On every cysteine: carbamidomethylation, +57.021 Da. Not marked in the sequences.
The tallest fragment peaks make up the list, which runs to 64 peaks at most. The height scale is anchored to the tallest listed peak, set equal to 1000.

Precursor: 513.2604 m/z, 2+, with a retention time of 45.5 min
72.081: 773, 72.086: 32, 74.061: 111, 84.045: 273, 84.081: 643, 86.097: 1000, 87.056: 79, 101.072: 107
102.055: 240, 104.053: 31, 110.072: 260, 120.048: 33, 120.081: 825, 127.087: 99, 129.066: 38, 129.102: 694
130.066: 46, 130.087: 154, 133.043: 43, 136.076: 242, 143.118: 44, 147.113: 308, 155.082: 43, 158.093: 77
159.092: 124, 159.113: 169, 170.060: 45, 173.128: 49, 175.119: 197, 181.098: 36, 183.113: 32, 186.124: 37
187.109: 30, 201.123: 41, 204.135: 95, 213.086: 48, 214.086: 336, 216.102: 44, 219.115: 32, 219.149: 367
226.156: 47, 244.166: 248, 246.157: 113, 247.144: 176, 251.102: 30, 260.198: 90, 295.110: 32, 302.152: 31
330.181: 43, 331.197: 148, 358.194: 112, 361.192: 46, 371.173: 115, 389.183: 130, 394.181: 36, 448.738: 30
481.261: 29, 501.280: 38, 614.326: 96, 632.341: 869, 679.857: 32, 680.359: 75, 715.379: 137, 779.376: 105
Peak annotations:
72.08 imm(V)
84.08 imm(K-NH3)
104.05 imm(M)
120.08 imm(F)
129.10 y1-H2O
130.09 y1-NH3
147.11 y1
219.15 a2
226.16 y2-H2O
244.17 y2
247.14 b2
302.15 int PGF
330.18 b3-CH4SO
331.20 y3
389.18 int PGFS
394.18 b3
481.26 precursor-CH4SO²⁺
614.33 y6-H2O
632.34 y6
715.38 y7-CH4SO
779.38 y7
Interpretation: VFM[Oxidation]PGFSPK
Probability: 0.99
PTMs: oxidation on M3
Formula: C49H72N10O12S
Monoisotopic mass: 1024.5052 Da
Error: +1.0 ppm
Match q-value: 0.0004
Protein: Phospholipase B-like (DPMN_083818, A0A9D4BIT9)
Protein positions: 334-342
Protein's organism: Dreissena polymorpha

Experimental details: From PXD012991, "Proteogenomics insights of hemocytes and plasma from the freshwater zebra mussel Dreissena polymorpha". Organism(s): Dreissena polymorpha. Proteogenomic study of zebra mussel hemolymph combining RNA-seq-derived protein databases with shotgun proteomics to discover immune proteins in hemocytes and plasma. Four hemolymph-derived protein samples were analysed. Cleavage enzyme: trypsin. These spectra were measured on Q Exactive.